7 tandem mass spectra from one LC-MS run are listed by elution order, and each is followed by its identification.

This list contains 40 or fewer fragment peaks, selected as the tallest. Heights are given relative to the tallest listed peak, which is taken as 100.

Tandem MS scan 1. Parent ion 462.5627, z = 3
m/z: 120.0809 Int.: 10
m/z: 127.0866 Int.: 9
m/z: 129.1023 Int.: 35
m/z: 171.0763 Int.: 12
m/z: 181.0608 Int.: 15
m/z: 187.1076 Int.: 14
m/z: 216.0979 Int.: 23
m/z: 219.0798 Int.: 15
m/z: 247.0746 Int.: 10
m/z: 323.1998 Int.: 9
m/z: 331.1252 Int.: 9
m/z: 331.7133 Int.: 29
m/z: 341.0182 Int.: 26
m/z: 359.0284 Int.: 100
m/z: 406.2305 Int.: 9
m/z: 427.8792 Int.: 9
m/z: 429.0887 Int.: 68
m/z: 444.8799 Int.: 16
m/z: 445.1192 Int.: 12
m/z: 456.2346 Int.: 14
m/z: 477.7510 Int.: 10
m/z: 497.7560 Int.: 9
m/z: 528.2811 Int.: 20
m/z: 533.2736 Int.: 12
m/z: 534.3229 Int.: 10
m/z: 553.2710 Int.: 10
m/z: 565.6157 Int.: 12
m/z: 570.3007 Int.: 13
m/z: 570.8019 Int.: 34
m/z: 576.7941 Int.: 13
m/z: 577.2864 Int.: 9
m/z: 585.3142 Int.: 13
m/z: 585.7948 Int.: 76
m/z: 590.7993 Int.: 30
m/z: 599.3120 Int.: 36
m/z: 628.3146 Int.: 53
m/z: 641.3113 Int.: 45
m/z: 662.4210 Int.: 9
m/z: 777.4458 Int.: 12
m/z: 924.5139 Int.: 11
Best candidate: SQDMFDKKTKAS
Certainty: 99%
PTMs: none; Precursor mass error: +0.4 ppm; Matched intensity: 34%; Observed mass: 1384.666 Da; Order not fixed by the main ion series: S1-Q2, T9-S12
Explained peaks:
m/z: 120.0809 Int.: 10 (immonium F)
m/z: 127.0866 Int.: 9 (unassigned)
m/z: 129.1023 Int.: 35 (unassigned)
m/z: 171.0763 Int.: 12 (unassigned)
m/z: 181.0608 Int.: 15 (unassigned)
m/z: 187.1076 Int.: 14 (unassigned)
m/z: 216.0979 Int.: 23 (b2)
m/z: 219.0798 Int.: 15 (unassigned)
m/z: 247.0746 Int.: 10 (unassigned)
m/z: 323.1998 Int.: 9 (y6-NH3++)
m/z: 331.1252 Int.: 9 (b3)
m/z: 331.7133 Int.: 29 (y6++)
m/z: 341.0182 Int.: 26 (unassigned)
m/z: 359.0284 Int.: 100 (unassigned)
m/z: 406.2305 Int.: 9 (y4)
m/z: 427.8792 Int.: 9 (unassigned)
m/z: 429.0887 Int.: 68 (unassigned)
m/z: 444.8799 Int.: 16 (unassigned)
m/z: 445.1192 Int.: 12 (unassigned)
m/z: 456.2346 Int.: 14 (unassigned)
m/z: 477.7510 Int.: 10 (unassigned)
m/z: 497.7560 Int.: 9 (unassigned)
m/z: 528.2811 Int.: 20 (y9++)
m/z: 533.2736 Int.: 12 (unassigned)
m/z: 534.3229 Int.: 10 (y5)
m/z: 553.2710 Int.: 10 (unassigned)
m/z: 565.6157 Int.: 12 (unassigned)
m/z: 570.3007 Int.: 13 (unassigned)
m/z: 570.8019 Int.: 34 (unassigned)
m/z: 576.7941 Int.: 13 (y10-H2O++)
m/z: 577.2864 Int.: 9 (y10-NH3++)
m/z: 585.3142 Int.: 13 (unassigned)
m/z: 585.7948 Int.: 76 (y10++)
m/z: 590.7993 Int.: 30 (unassigned)
m/z: 599.3120 Int.: 36 (unassigned)
m/z: 628.3146 Int.: 53 (unassigned)
m/z: 641.3113 Int.: 45 (y11-NH3++)
m/z: 662.4210 Int.: 9 (y6)
m/z: 777.4458 Int.: 12 (y7)
m/z: 924.5139 Int.: 11 (y8)

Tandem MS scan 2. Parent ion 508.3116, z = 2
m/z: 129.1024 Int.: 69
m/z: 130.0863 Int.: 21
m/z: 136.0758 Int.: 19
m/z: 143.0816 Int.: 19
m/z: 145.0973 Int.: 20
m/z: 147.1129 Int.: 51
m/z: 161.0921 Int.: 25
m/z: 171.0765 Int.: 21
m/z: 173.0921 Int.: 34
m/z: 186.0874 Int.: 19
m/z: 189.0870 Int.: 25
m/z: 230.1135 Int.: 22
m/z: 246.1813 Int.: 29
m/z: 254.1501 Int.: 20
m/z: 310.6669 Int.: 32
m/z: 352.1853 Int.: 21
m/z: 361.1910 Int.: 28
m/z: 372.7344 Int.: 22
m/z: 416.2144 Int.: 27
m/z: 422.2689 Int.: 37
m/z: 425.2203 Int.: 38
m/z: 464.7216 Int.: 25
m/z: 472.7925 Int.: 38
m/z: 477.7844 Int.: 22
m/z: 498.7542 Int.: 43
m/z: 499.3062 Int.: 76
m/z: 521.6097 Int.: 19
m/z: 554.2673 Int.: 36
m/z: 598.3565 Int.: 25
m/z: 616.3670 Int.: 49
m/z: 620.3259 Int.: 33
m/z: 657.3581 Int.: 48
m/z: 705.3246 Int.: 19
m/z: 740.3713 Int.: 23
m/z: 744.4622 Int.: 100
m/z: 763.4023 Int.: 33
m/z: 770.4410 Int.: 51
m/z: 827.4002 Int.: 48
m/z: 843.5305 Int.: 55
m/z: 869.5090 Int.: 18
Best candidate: ATVKEQIVK
Certainty: 99%
PTMs: none; Precursor mass error: +1.3 ppm; Matched intensity: 56%; Observed mass: 1014.609 Da; Order not fixed by the main ion series: E5-Q6
Explained peaks:
m/z: 129.1024 Int.: 69 (y1-H2O)
m/z: 130.0863 Int.: 21 (y1-NH3)
m/z: 136.0758 Int.: 19 (unassigned)
m/z: 143.0816 Int.: 19 (unassigned)
m/z: 145.0973 Int.: 20 (a2)
m/z: 147.1129 Int.: 51 (y1)
m/z: 161.0921 Int.: 25 (unassigned)
m/z: 171.0765 Int.: 21 (unassigned)
m/z: 173.0921 Int.: 34 (b2)
m/z: 186.0874 Int.: 19 (unassigned)
m/z: 189.0870 Int.: 25 (unassigned)
m/z: 230.1135 Int.: 22 (unassigned)
m/z: 246.1813 Int.: 29 (y2)
m/z: 254.1501 Int.: 20 (b3-H2O)
m/z: 310.6669 Int.: 32 (unassigned)
m/z: 352.1853 Int.: 21 (unassigned)
m/z: 361.1910 Int.: 28 (unassigned)
m/z: 372.7344 Int.: 22 (y6++)
m/z: 416.2144 Int.: 27 (unassigned)
m/z: 422.2689 Int.: 37 (y7++)
m/z: 425.2203 Int.: 38 (unassigned)
m/z: 464.7216 Int.: 25 (unassigned)
m/z: 472.7925 Int.: 38 (y8++)
m/z: 477.7844 Int.: 22 (unassigned)
m/z: 498.7542 Int.: 43 (unassigned)
m/z: 499.3062 Int.: 76 (prec-H2O++)
m/z: 521.6097 Int.: 19 (unassigned)
m/z: 554.2673 Int.: 36 (unassigned)
m/z: 598.3565 Int.: 25 (y5-H2O)
m/z: 616.3670 Int.: 49 (y5)
m/z: 620.3259 Int.: 33 (unassigned)
m/z: 657.3581 Int.: 48 (b6)
m/z: 705.3246 Int.: 19 (unassigned)
m/z: 740.3713 Int.: 23 (unassigned)
m/z: 744.4622 Int.: 100 (y6)
m/z: 763.4023 Int.: 33 (unassigned)
m/z: 770.4410 Int.: 51 (b7)
m/z: 827.4002 Int.: 48 (unassigned)
m/z: 843.5305 Int.: 55 (y7)
m/z: 869.5090 Int.: 18 (b8)

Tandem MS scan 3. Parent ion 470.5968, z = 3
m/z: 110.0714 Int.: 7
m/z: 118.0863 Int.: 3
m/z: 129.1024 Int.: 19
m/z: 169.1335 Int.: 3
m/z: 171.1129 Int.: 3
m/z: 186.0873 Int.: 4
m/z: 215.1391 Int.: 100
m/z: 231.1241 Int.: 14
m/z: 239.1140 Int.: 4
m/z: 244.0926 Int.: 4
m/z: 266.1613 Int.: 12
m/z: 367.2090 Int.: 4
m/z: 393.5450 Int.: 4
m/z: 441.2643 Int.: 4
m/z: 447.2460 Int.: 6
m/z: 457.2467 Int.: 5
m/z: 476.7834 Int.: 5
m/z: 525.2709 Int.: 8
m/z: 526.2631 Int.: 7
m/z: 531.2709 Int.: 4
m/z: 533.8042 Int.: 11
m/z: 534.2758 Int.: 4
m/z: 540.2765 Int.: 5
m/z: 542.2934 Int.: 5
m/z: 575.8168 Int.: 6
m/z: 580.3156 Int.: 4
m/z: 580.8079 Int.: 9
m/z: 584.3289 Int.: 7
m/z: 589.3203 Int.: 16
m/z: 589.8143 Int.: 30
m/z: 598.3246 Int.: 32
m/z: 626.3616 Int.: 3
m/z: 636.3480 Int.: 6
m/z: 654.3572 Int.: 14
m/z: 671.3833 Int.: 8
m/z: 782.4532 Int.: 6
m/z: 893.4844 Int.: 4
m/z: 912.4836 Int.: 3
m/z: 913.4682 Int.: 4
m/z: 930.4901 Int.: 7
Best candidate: KHTSSLKVANEPV
Certainty: 99%
PTMs: none; Precursor mass error: +0.8 ppm; Matched intensity: 66%; Observed mass: 1408.769 Da; Order not fixed by the main ion series: K1-H2, S4-L6
Explained peaks:
m/z: 110.0714 Int.: 7 (immonium H)
m/z: 118.0863 Int.: 3 (y1)
m/z: 129.1024 Int.: 19 (unassigned)
m/z: 169.1335 Int.: 3 (unassigned)
m/z: 171.1129 Int.: 3 (int VA)
m/z: 186.0873 Int.: 4 (int AN)
m/z: 215.1391 Int.: 100 (y2)
m/z: 231.1241 Int.: 14 (unassigned)
m/z: 239.1140 Int.: 4 (int HT)
m/z: 244.0926 Int.: 4 (int NE)
m/z: 266.1613 Int.: 12 (b2)
m/z: 367.2090 Int.: 4 (b3)
m/z: 393.5450 Int.: 4 (unassigned)
m/z: 441.2643 Int.: 4 (b8++)
m/z: 447.2460 Int.: 6 (unassigned)
m/z: 457.2467 Int.: 5 (unassigned)
m/z: 476.7834 Int.: 5 (b9++)
m/z: 525.2709 Int.: 8 (unassigned)
m/z: 526.2631 Int.: 7 (unassigned)
m/z: 531.2709 Int.: 4 (unassigned)
m/z: 533.8042 Int.: 11 (b10++)
m/z: 534.2758 Int.: 4 (unassigned)
m/z: 540.2765 Int.: 5 (unassigned)
m/z: 542.2934 Int.: 5 (unassigned)
m/z: 575.8168 Int.: 6 (unassigned)
m/z: 580.3156 Int.: 4 (unassigned)
m/z: 580.8079 Int.: 9 (unassigned)
m/z: 584.3289 Int.: 7 (unassigned)
m/z: 589.3203 Int.: 16 (b11-H2O++)
m/z: 589.8143 Int.: 30 (b11-NH3++)
m/z: 598.3246 Int.: 32 (b11++)
m/z: 626.3616 Int.: 3 (a6)
m/z: 636.3480 Int.: 6 (b6-H2O)
m/z: 654.3572 Int.: 14 (b6)
m/z: 671.3833 Int.: 8 (unassigned)
m/z: 782.4532 Int.: 6 (b7)
m/z: 893.4844 Int.: 4 (unassigned)
m/z: 912.4836 Int.: 3 (unassigned)
m/z: 913.4682 Int.: 4 (unassigned)
m/z: 930.4901 Int.: 7 (unassigned)

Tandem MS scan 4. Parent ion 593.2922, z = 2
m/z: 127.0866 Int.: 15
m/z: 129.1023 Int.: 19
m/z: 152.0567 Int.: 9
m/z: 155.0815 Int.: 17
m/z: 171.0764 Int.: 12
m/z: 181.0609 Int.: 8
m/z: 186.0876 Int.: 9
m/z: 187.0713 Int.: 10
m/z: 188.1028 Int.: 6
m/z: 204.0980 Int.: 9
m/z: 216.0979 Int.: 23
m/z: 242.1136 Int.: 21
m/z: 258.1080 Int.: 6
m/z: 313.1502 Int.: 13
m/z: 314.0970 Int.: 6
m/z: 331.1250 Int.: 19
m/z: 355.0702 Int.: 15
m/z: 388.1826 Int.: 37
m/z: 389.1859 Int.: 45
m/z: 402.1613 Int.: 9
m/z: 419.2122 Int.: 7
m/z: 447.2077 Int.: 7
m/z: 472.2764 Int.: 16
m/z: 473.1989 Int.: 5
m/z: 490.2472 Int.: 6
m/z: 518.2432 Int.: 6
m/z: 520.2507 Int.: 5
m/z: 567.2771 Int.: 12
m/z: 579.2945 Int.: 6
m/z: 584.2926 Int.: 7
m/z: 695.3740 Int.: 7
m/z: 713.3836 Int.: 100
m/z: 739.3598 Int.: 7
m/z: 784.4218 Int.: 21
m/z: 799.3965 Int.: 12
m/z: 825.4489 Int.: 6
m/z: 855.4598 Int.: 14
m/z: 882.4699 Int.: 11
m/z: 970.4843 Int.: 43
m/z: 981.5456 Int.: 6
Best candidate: SQDAAPGSPLDK
Certainty: 90%
PTMs: none; Precursor mass error: +2.1 ppm; Matched intensity: 62%; Observed mass: 1184.570 Da; Order not fixed by the main ion series: S1-Q2, P6-S8, P9-K12
Explained peaks:
m/z: 127.0866 Int.: 15 (int PG-CO)
m/z: 129.1023 Int.: 19 (y1-H2O)
m/z: 152.0567 Int.: 9 (unassigned)
m/z: 155.0815 Int.: 17 (int PG)
m/z: 171.0764 Int.: 12 (unassigned)
m/z: 181.0609 Int.: 8 (unassigned)
m/z: 186.0876 Int.: 9 (unassigned)
m/z: 187.0713 Int.: 10 (int DA)
m/z: 188.1028 Int.: 6 (a2)
m/z: 204.0980 Int.: 9 (unassigned)
m/z: 216.0979 Int.: 23 (b2)
m/z: 242.1136 Int.: 21 (int PGS)
m/z: 258.1080 Int.: 6 (int DAA)
m/z: 313.1502 Int.: 13 (int APGS)
m/z: 314.0970 Int.: 6 (b3-NH3)
m/z: 331.1250 Int.: 19 (b3)
m/z: 355.0702 Int.: 15 (unassigned)
m/z: 388.1826 Int.: 37 (unassigned)
m/z: 389.1859 Int.: 45 (unassigned)
m/z: 402.1613 Int.: 9 (b4)
m/z: 419.2122 Int.: 7 (unassigned)
m/z: 447.2077 Int.: 7 (unassigned)
m/z: 472.2764 Int.: 16 (y4)
m/z: 473.1989 Int.: 5 (b5)
m/z: 490.2472 Int.: 6 (unassigned)
m/z: 518.2432 Int.: 6 (unassigned)
m/z: 520.2507 Int.: 5 (unassigned)
m/z: 567.2771 Int.: 12 (int PGSPLD)
m/z: 579.2945 Int.: 6 (unassigned)
m/z: 584.2926 Int.: 7 (unassigned)
m/z: 695.3740 Int.: 7 (y7-H2O)
m/z: 713.3836 Int.: 100 (y7)
m/z: 739.3598 Int.: 7 (unassigned)
m/z: 784.4218 Int.: 21 (y8)
m/z: 799.3965 Int.: 12 (unassigned)
m/z: 825.4489 Int.: 6 (unassigned)
m/z: 855.4598 Int.: 14 (y9)
m/z: 882.4699 Int.: 11 (unassigned)
m/z: 970.4843 Int.: 43 (y10)
m/z: 981.5456 Int.: 6 (unassigned)

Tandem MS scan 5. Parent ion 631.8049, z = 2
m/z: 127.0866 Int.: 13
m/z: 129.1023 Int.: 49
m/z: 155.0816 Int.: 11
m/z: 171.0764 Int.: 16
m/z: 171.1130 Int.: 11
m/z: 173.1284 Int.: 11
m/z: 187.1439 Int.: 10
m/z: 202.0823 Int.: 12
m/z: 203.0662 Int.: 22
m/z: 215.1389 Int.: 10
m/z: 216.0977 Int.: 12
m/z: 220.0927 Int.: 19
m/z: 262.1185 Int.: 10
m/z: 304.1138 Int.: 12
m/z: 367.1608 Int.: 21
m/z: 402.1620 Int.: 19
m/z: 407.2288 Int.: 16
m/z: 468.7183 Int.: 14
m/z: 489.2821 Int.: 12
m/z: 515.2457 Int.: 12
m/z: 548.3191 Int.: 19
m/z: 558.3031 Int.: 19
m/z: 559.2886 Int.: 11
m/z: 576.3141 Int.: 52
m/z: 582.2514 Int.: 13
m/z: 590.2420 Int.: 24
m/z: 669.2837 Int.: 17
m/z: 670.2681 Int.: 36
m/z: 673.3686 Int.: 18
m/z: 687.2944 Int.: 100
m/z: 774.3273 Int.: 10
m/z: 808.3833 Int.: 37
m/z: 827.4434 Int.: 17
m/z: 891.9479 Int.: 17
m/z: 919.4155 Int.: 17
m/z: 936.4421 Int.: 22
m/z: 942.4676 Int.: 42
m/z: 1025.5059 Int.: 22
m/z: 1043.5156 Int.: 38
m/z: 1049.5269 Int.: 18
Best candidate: KVNFSPPGDTNS
Certainty: 99%
PTMs: none; Precursor mass error: +1.1 ppm; Matched intensity: 68%; Observed mass: 1261.595 Da; Order not fixed by the main ion series: K1-F4, P7-G8, N11-S12
Explained peaks:
m/z: 127.0866 Int.: 13 (int PG-CO)
m/z: 129.1023 Int.: 49 (unassigned)
m/z: 155.0816 Int.: 11 (int PG)
m/z: 171.0764 Int.: 16 (unassigned)
m/z: 171.1130 Int.: 11 (unassigned)
m/z: 173.1284 Int.: 11 (unassigned)
m/z: 187.1439 Int.: 10 (unassigned)
m/z: 202.0823 Int.: 12 (y2-H2O)
m/z: 203.0662 Int.: 22 (y2-NH3)
m/z: 215.1389 Int.: 10 (unassigned)
m/z: 216.0977 Int.: 12 (int TN)
m/z: 220.0927 Int.: 19 (y2)
m/z: 262.1185 Int.: 10 (int NF)
m/z: 304.1138 Int.: 12 (y3-NH3)
m/z: 367.1608 Int.: 21 (int PPGD)
m/z: 402.1620 Int.: 19 (unassigned)
m/z: 407.2288 Int.: 16 (unassigned)
m/z: 468.7183 Int.: 14 (unassigned)
m/z: 489.2821 Int.: 12 (b4)
m/z: 515.2457 Int.: 12 (unassigned)
m/z: 548.3191 Int.: 19 (a5)
m/z: 558.3031 Int.: 19 (b5-H2O)
m/z: 559.2886 Int.: 11 (b5-NH3)
m/z: 576.3141 Int.: 52 (b5)
m/z: 582.2514 Int.: 13 (int PPGDTN)
m/z: 590.2420 Int.: 24 (y6)
m/z: 669.2837 Int.: 17 (y7-H2O)
m/z: 670.2681 Int.: 36 (y7-NH3)
m/z: 673.3686 Int.: 18 (b6)
m/z: 687.2944 Int.: 100 (y7)
m/z: 774.3273 Int.: 10 (y8)
m/z: 808.3833 Int.: 37 (unassigned)
m/z: 827.4434 Int.: 17 (b8)
m/z: 891.9479 Int.: 17 (unassigned)
m/z: 919.4155 Int.: 17 (unassigned)
m/z: 936.4421 Int.: 22 (unassigned)
m/z: 942.4676 Int.: 42 (b9)
m/z: 1025.5059 Int.: 22 (b10-H2O)
m/z: 1043.5156 Int.: 38 (b10)
m/z: 1049.5269 Int.: 18 (unassigned)

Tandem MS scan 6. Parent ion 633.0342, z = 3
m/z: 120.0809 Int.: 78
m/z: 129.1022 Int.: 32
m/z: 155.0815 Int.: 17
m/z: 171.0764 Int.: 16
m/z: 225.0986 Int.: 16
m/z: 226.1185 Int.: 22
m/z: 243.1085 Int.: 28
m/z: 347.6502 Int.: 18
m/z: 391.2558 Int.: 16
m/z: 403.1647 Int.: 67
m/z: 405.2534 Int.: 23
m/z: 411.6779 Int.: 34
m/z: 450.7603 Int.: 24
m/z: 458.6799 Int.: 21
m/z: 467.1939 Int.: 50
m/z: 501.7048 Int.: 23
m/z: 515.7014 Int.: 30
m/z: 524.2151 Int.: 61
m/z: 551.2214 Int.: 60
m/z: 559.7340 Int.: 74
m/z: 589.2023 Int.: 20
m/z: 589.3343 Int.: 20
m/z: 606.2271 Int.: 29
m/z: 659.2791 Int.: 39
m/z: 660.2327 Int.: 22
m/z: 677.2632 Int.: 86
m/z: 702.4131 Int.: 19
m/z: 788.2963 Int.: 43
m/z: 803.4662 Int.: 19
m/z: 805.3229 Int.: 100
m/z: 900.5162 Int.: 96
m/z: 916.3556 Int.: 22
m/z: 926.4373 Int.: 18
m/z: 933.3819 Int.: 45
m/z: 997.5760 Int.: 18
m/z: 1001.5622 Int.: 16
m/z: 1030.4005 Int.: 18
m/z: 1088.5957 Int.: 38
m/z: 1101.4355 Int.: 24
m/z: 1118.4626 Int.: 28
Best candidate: TRKVPQVSTPTLVEVSR
Certainty: 90%
PTMs: none; Precursor mass error: +0.8 ppm; Matched intensity: 19%; Observed mass: 1896.081 Da; Order not fixed by the main ion series: T1-V7, V13-R17
Explained peaks:
m/z: 120.0809 Int.: 78 (unassigned)
m/z: 129.1022 Int.: 32 (unassigned)
m/z: 155.0815 Int.: 17 (unassigned)
m/z: 171.0764 Int.: 16 (unassigned)
m/z: 225.0986 Int.: 16 (unassigned)
m/z: 226.1185 Int.: 22 (unassigned)
m/z: 243.1085 Int.: 28 (unassigned)
m/z: 347.6502 Int.: 18 (unassigned)
m/z: 391.2558 Int.: 16 (unassigned)
m/z: 403.1647 Int.: 67 (unassigned)
m/z: 405.2534 Int.: 23 (b7++)
m/z: 411.6779 Int.: 34 (unassigned)
m/z: 450.7603 Int.: 24 (y8++)
m/z: 458.6799 Int.: 21 (unassigned)
m/z: 467.1939 Int.: 50 (unassigned)
m/z: 501.7048 Int.: 23 (unassigned)
m/z: 515.7014 Int.: 30 (unassigned)
m/z: 524.2151 Int.: 61 (unassigned)
m/z: 551.2214 Int.: 60 (unassigned)
m/z: 559.7340 Int.: 74 (unassigned)
m/z: 589.2023 Int.: 20 (unassigned)
m/z: 589.3343 Int.: 20 (y5)
m/z: 606.2271 Int.: 29 (unassigned)
m/z: 659.2791 Int.: 39 (unassigned)
m/z: 660.2327 Int.: 22 (unassigned)
m/z: 677.2632 Int.: 86 (unassigned)
m/z: 702.4131 Int.: 19 (y6)
m/z: 788.2963 Int.: 43 (unassigned)
m/z: 803.4662 Int.: 19 (y7)
m/z: 805.3229 Int.: 100 (unassigned)
m/z: 900.5162 Int.: 96 (y8)
m/z: 916.3556 Int.: 22 (unassigned)
m/z: 926.4373 Int.: 18 (unassigned)
m/z: 933.3819 Int.: 45 (unassigned)
m/z: 997.5760 Int.: 18 (b9)
m/z: 1001.5622 Int.: 16 (y9)
m/z: 1030.4005 Int.: 18 (unassigned)
m/z: 1088.5957 Int.: 38 (y10)
m/z: 1101.4355 Int.: 24 (unassigned)
m/z: 1118.4626 Int.: 28 (unassigned)

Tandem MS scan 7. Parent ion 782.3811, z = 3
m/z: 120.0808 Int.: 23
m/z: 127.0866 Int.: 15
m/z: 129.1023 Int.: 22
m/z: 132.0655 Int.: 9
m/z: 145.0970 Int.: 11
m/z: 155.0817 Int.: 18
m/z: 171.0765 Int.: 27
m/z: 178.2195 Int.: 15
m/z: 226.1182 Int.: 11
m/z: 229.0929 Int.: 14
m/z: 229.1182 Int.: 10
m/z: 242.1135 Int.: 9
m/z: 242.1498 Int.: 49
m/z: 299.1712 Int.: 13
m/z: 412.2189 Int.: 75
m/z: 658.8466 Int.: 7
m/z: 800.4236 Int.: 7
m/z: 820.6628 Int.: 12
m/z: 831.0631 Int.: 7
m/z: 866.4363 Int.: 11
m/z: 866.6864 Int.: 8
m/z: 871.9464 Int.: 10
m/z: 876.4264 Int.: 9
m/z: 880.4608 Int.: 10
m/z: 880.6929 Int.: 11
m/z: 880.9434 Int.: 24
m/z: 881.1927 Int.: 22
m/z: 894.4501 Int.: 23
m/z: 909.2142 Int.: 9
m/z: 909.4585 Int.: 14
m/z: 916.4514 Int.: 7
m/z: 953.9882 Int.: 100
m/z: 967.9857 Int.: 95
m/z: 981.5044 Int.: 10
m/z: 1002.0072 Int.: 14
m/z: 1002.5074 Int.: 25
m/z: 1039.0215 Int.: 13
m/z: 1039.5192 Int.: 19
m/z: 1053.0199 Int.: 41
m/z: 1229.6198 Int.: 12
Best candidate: NNNPYGNGTAIFTTNGATARKY
Certainty: 90%
PTMs: none; Precursor mass error: +0.8 ppm; Matched intensity: 14%; Observed mass: 2344.121 Da; Order not fixed by the main ion series: P4-Y5, G6-I11, F12-T13, N15-Y22
Explained peaks:
m/z: 120.0808 Int.: 23 (immonium F)
m/z: 127.0866 Int.: 15 (unassigned)
m/z: 129.1023 Int.: 22 (unassigned)
m/z: 132.0655 Int.: 9 (unassigned)
m/z: 145.0970 Int.: 11 (unassigned)
m/z: 155.0817 Int.: 18 (unassigned)
m/z: 171.0765 Int.: 27 (unassigned)
m/z: 178.2195 Int.: 15 (unassigned)
m/z: 226.1182 Int.: 11 (unassigned)
m/z: 229.0929 Int.: 14 (b2)
m/z: 229.1182 Int.: 10 (unassigned)
m/z: 242.1135 Int.: 9 (unassigned)
m/z: 242.1498 Int.: 49 (unassigned)
m/z: 299.1712 Int.: 13 (unassigned)
m/z: 412.2189 Int.: 75 (unassigned)
m/z: 658.8466 Int.: 7 (unassigned)
m/z: 800.4236 Int.: 7 (unassigned)
m/z: 820.6628 Int.: 12 (unassigned)
m/z: 831.0631 Int.: 7 (unassigned)
m/z: 866.4363 Int.: 11 (unassigned)
m/z: 866.6864 Int.: 8 (unassigned)
m/z: 871.9464 Int.: 10 (y17++)
m/z: 876.4264 Int.: 9 (unassigned)
m/z: 880.4608 Int.: 10 (y8)
m/z: 880.6929 Int.: 11 (unassigned)
m/z: 880.9434 Int.: 24 (unassigned)
m/z: 881.1927 Int.: 22 (unassigned)
m/z: 894.4501 Int.: 23 (unassigned)
m/z: 909.2142 Int.: 9 (unassigned)
m/z: 909.4585 Int.: 14 (unassigned)
m/z: 916.4514 Int.: 7 (unassigned)
m/z: 953.9882 Int.: 100 (unassigned)
m/z: 967.9857 Int.: 95 (unassigned)
m/z: 981.5044 Int.: 10 (y9)
m/z: 1002.0072 Int.: 14 (y19++)
m/z: 1002.5074 Int.: 25 (y19++ 13C)
m/z: 1039.0215 Int.: 13 (unassigned)
m/z: 1039.5192 Int.: 19 (unassigned)
m/z: 1053.0199 Int.: 41 (unassigned)
m/z: 1229.6198 Int.: 12 (y11)

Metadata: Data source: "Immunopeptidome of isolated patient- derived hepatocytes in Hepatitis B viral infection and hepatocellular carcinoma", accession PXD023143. The sample under study is from Homo sapiens. The study maps HLA class I peptides presented by primary hepatocytes isolated from liver tissue of patients with HBV infection and/or hepatocellular carcinoma, to find HBV-derived and tumour-associated antigen peptides for immunotherapy. Hepatocytes from tumour-free and tumour tissues were isolated without perfusion, HLA-I complexes were immunoprecipitated, and the eluted peptides were identified by LC-MS/MS. Experimental condition: extract: HLA-I bound peptides (immunoprecipitation). Which protease was used? None; the peptides were measured undigested. Run on Orbitrap Fusion Lumos, fragmented with HCD.